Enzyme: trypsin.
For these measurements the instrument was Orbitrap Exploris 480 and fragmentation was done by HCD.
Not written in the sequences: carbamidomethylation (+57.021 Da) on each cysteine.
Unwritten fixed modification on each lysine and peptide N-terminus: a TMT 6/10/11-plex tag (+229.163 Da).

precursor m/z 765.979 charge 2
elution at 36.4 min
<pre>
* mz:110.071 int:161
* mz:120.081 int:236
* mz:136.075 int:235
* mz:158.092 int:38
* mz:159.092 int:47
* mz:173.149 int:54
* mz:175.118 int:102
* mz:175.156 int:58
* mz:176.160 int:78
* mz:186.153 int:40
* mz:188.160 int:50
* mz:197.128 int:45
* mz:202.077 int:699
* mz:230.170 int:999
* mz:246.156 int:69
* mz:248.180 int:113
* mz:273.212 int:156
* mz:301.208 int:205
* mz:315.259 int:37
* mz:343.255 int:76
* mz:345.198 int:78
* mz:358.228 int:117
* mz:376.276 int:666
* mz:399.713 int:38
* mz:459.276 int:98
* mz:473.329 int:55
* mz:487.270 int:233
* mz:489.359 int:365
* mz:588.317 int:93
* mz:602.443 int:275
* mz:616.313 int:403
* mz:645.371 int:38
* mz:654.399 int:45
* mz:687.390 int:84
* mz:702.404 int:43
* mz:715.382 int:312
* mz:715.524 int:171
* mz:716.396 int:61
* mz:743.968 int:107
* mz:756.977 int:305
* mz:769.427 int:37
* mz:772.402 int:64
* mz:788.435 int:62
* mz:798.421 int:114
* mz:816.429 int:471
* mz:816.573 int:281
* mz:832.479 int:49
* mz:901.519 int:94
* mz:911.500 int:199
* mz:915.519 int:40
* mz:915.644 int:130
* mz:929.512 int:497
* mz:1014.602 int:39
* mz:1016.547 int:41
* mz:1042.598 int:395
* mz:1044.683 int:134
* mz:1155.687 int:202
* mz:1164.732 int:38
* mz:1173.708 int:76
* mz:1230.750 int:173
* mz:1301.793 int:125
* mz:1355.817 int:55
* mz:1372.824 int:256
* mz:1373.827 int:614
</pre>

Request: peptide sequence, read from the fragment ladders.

The precursor sits at m/z 765.979 with charge 2+, so the neutral mass is 1529.943 Da.

y series, C-terminal end first, starting from the mass of water plus a proton (19.018):
y1 376.276: +357.258 = K(+229.16)
y2 489.359: +113.083 = L/I
y3 602.443: +113.084 = L/I
y4 715.524: +113.081 = L/I
y5 816.573: +101.049 = T
y6 915.644: +99.071 = V
y7 1044.683: +129.039 = E
y? 1230.750: +186.067 = possibly W, or A + D, or E + G
Step from the final y ion to the whole peptide (MH+): 300.20 = A with the terminal +229.16

Series: b; read from: N-terminus; start: a proton (1.007):
b1 301.208: +300.201 = A with the terminal +229.16
b2 358.228: +57.020 = G
b3 487.270: +129.042 = E
b4 616.313: +129.043 = E
b5 715.382: +99.069 = V
b6 816.429: +101.047 = T
b7 929.512: +113.083 = L/I
b8 1042.598: +113.086 = L/I
b9 1155.687: +113.089 = L/I
Whole peptide (MH+, less water) minus the last b ion: 357.25 = K(+229.16)

It matches AGEEVTIILK, which is 1529.943 Da by calculation. These steps cannot tell L from I.

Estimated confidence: almost certain
Identified fragments: 230.17 = tag ion, 273.21 = a1, 301.21 = b1, 358.23 = b2, 376.28 = y1, 459.28 = a3, 487.27 = b3, 489.36 = y2, 588.32 = a4, 602.44 = y3, 616.31 = b4, 687.39 = a5, 715.38 = b5, 715.52 = y4, 756.98 = prec-H2O++, 788.44 = a6, 798.42 = b6-H2O, 816.43 = b6, 816.57 = y5, 901.52 = a7, 911.50 = b7-H2O, 915.64 = y6, 929.51 = b7, 1014.60 = a8, 1042.60 = b8, 1044.68 = y7, 1155.69 = b9, 1230.75 = y9